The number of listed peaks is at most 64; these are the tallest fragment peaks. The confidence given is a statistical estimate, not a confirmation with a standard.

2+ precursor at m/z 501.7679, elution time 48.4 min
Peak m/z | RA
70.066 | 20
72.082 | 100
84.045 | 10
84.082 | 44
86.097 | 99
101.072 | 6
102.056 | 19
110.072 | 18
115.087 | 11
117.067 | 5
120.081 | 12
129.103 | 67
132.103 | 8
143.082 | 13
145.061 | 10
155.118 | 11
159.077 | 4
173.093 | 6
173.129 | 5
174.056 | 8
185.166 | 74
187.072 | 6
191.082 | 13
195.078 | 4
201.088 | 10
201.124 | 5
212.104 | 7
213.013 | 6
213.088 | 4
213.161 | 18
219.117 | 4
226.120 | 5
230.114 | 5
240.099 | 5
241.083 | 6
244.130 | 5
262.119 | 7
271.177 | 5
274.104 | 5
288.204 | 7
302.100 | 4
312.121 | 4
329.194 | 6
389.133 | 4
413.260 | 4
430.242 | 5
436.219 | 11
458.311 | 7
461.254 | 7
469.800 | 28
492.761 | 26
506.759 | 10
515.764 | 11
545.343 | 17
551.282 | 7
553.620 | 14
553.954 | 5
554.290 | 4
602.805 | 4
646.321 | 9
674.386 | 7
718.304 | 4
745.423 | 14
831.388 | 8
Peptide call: QEAESAVRL - 0.99
Elemental formula: C41H71N13O16
Theoretical neutral mass: 1001.5142 Da
Mass error: +7.0 ppm
Share of listed intensity explained: 40%
Protein's organism: Homo sapiens
Measured neutral mass: 1001.521 Da
Residues the ladder does not order: Q1-E2, A6-V7
Assigned peaks:
* 132.103 = y1
* 288.204 = y2
* 458.311 = y4
* 545.343 = y5
* 674.386 = y6
* 745.423 = y7
* 436.219 = b8++
* 271.177 = y2-NH3
* 240.099 = b2-H2O
* 241.083 = b2-NH3
* 312.121 = b3-NH3
* 101.072 = a1
* 230.114 = a2
* 492.761 = precursor-H2O++
* 72.082 = imm(V)
* 84.045 = imm(E-H2O)
* 86.097 = imm(L/I)
* 102.056 = imm(E)

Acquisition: Biological source: Homo sapiens. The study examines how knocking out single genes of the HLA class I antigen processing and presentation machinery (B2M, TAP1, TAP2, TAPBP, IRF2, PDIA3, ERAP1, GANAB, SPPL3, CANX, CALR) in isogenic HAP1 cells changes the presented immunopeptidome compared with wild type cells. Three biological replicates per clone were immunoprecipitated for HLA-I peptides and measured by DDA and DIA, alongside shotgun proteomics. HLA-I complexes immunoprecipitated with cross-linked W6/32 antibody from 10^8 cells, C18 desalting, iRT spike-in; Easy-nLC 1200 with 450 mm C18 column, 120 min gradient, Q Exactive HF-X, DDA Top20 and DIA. Experimental condition: strain: HAP1; material: cultured cells; extract: HLA class I immunopeptides (W6/32 immunoprecipitation). Note that the peptides were measured with no protease digestion. Fragmentation type: HCD.